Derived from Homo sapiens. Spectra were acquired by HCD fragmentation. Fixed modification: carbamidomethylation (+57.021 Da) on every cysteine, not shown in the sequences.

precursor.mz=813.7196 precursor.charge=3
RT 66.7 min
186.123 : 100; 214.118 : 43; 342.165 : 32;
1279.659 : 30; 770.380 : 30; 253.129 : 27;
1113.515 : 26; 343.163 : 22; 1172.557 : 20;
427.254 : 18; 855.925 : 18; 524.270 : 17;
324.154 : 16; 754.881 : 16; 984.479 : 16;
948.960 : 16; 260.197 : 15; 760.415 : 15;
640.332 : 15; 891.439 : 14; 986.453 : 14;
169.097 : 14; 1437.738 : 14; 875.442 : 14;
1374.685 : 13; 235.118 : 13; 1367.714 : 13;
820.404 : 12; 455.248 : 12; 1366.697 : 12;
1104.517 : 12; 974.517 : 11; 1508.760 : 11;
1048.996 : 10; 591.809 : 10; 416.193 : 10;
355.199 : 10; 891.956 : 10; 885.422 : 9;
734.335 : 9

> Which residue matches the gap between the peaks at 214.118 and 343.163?
The distance between the peaks is 129.045, which fits the residue mass of glutamate (E), 129.043.

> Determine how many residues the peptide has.
Number of residues: 24.

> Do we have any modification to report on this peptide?
No reportable modification.

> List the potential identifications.
NVEEADAAMAASPHAVDGNTVELK [99%]

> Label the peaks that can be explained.
186.123 → a2
214.118 → b2
235.118 → int PH
260.197 → y2
343.163 → b3
591.809 → y11^2
640.332 → y12^2
754.881 → y15^2
760.415 → y7
820.404 → y16^2
855.925 → y17^2
875.442 → y8
891.439 → y18^2
948.960 → y19^2
974.517 → y9
984.479 → y20^2
1048.996 → y21^2
1104.517 → y22-H2O^2
1113.515 → y22^2
1279.659 → y12
1366.697 → y13
1437.738 → y14
1508.760 → y15

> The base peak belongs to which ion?
For m/z 186.123, the assignment is a2: the first 2 residues (NV), charge 1+, minus CO.

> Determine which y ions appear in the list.
y2, y7, y8, y9, y11, y12, y13, y14, y15, y16, y17, y18, y19, y20, y21 and y22.

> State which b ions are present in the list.
b2 and b3.

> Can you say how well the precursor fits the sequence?
m/z calculated: 813.7201. Resulting error: -0.6 ppm.